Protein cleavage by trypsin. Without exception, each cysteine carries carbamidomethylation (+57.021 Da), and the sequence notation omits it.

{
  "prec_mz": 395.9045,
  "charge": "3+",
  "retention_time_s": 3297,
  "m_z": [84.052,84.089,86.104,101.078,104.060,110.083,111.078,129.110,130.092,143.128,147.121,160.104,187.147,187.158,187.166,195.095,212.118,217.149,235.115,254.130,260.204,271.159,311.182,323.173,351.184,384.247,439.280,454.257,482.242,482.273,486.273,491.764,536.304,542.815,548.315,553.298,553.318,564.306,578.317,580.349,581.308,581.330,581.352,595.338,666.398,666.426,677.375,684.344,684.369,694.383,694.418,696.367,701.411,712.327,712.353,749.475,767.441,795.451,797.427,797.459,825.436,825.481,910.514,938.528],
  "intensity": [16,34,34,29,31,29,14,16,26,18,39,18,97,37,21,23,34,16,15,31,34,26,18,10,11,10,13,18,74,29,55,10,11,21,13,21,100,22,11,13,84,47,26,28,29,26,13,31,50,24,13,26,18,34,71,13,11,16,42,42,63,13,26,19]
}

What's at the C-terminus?
Lysine, i.e. K.

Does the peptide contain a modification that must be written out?
Modifications to report: none.

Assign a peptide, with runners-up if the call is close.
TLNRPNVMIK - probable

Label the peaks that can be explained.
m/z 187.15: a2
m/z 486.27: y8^2
m/z 542.82: y9^2
m/z 684.37: y6-NH3
m/z 696.37: b6
m/z 701.41: y6
m/z 795.45: b7

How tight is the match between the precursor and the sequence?
Compared with the calculated m/z (395.8973), the error amounts to +18.3 ppm.

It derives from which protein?
Transaldolase (tal, P56108, Helicobacter pylori), residues 118 to 127.